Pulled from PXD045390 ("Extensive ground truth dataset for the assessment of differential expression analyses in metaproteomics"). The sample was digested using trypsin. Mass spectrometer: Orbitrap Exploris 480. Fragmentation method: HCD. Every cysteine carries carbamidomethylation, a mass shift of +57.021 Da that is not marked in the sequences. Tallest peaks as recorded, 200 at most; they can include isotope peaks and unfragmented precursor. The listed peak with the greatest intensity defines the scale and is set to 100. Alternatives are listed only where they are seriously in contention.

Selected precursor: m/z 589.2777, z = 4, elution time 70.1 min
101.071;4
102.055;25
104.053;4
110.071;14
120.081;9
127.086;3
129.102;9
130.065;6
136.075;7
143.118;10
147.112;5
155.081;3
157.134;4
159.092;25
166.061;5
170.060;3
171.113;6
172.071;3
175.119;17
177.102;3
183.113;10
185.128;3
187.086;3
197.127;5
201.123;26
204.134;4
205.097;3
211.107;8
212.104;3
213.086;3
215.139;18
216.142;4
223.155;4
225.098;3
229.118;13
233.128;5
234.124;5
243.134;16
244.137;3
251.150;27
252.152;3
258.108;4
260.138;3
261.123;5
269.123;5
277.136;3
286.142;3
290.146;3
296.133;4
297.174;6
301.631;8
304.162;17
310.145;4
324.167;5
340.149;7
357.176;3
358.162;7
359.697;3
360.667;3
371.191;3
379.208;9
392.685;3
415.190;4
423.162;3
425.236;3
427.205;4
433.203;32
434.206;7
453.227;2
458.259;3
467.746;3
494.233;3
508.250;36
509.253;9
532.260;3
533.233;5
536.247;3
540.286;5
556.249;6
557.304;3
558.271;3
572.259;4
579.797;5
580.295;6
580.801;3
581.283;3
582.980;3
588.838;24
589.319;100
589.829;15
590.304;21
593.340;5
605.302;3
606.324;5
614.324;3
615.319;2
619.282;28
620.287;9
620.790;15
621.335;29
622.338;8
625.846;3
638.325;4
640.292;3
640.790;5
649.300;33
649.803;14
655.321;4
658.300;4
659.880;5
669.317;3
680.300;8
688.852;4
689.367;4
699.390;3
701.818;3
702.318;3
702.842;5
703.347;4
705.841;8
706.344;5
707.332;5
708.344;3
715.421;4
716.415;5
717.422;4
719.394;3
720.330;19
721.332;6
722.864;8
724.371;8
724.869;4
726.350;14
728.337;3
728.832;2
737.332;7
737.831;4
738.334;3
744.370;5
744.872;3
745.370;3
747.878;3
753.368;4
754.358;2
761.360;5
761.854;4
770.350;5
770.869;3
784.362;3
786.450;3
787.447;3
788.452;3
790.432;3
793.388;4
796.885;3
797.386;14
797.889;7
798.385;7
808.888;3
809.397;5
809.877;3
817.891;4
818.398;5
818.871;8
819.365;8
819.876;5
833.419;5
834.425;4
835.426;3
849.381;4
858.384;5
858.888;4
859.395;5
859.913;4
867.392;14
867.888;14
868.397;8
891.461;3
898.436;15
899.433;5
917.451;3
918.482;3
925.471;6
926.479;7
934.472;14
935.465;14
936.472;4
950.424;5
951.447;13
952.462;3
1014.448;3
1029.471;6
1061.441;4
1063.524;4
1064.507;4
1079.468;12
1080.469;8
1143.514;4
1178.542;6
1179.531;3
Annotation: 175.119 y1 +R | 304.162 y2 +E | 433.203 y3 +E | 619.282 y4 +W | 310.145 y4^2 | 720.330 y5 +T | 360.667 y5^2 | 849.381 y6 +E | 950.424 y7 +T | 1079.468 y8 +E | 1178.542 y9 +V | 658.300 y10^2 +H | 701.818 y11^2 +S | 737.332 y12^2 +A | 818.871 y13^2 +Y | 867.392 y14^2 +P | 251.150 b2 +LH | 379.208 b3 +Q | 508.250 b4 +E | 621.335 b5 +L | 359.697 b6^2 +P | 638.325 b11^2 | 702.842 b12^2 +E | 753.368 b13^2 +T | 817.891 b14^2 +E | 415.190 y3-H2O | 301.631 y4-NH3^2 | 702.318 y5-H2O | 649.300 y10-H2O^2 | 858.384 y14-H2O^2 | 934.472 b8-H2O | 935.465 b8-NH3 | 467.746 b8-H2O^2 | 744.370 b13-H2O^2 | 808.888 b14-H2O^2 | 223.155 a2 | 593.340 a5 | 201.123 internal VE-CO | 211.107 internal VE-H2O | 215.139 internal EL-CO | 225.098 internal SH | 229.118 internal VE | 233.128 internal PY-CO | 243.134 internal EL | 258.108 internal QE | 261.123 internal PY | 296.133 internal ASH | 324.167 internal SHV | 371.191 internal QEL | 556.249 internal PYASH | 655.321 internal PYASHV | 101.071 immonium Q | 102.055 immonium E | 110.071 immonium H | 136.075 immonium Y | 159.092 immonium W | 216.142 internal EL-CO M+1 | 244.137 internal EL M+1 | 252.152 b2 M+1 | 434.206 y3 M+1 | 509.253 b4 M+1 | 620.287 y4 M+1 | 622.338 b5 M+1 | 649.803 y10-H2O^2 M+1 | 703.347 b12^2 M+1 | 721.332 y5 M+1 | 737.831 y12^2 M+1 | 738.334 y12^2 M+2 | 744.872 b13-H2O^2 M+1 | 745.370 b13-H2O^2 M+2 | 809.397 b14-H2O^2 M+1 | 818.398 b14^2 M+1 | 858.888 y14-H2O^2 M+1 | 859.395 y14-H2O^2 M+2 | 867.888 y14^2 M+1 | 868.397 y14^2 M+2 | 936.472 b8-NH3 M+1 | 1080.469 y8 M+1
Leading candidate: LHQELPYASHVETETWEER (90%)
PTMs: none
Elemental formula: C104H152N28O35
Matched intensity: 51%
Bonds covered: 17 of 18
Neutral mass: 2353.082 Da
Order taken from the database: L1-H2